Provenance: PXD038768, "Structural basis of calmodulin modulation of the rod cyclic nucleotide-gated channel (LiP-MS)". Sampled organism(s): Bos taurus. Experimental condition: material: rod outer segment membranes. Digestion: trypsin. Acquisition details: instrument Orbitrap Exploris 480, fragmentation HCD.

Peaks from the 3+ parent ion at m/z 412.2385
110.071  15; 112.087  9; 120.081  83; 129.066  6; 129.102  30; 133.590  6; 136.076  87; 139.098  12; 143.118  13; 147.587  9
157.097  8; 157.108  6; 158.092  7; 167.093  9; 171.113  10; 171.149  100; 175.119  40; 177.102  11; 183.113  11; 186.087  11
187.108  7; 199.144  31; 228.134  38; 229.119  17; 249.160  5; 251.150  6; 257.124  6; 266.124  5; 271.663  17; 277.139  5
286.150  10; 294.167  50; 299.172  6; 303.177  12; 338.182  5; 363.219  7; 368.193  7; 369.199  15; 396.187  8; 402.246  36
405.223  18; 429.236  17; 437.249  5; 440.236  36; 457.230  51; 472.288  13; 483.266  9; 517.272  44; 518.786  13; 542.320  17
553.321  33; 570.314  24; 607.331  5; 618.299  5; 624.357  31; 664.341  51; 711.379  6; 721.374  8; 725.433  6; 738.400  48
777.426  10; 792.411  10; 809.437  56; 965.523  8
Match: VVAGVANALAH[+57.0215]R 0.90
Formula: C53H91N19O15
Mass error: -0.4 ppm
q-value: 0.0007
Source protein: Hemoglobin subunit beta (HBB, P02070)
Residues: 132-143
Organism: Bos taurus
Order not shown by the fragments: G4-V5
Fragment annotation:
| m/z | ion |
|---|---|
| 110.071 | imm. H |
| 112.087 | imm. R-NH3 |
| 157.108 | y1-H2O |
| 158.092 | y1-NH3 |
| 171.149 | a2 |
| 175.119 | y1 |
| 199.144 | b2 |
| 228.134 | VAG internal |
| 257.124 | ANA internal |
| 299.172 | NAL internal |
| 369.199 | y2 |
| 405.223 | y7^2+ |
| 440.236 | y3 |
| 483.266 | y9^2+ |
| 518.786 | y10^2+ |
| 553.321 | y4 |
| 607.331 | y5-NH3 |
| 624.357 | y5 |
| 721.374 | y6-NH3 |
| 738.400 | y6 |
| 792.411 | y7-NH3 |
| 809.437 | y7 |
| 965.523 | y9 |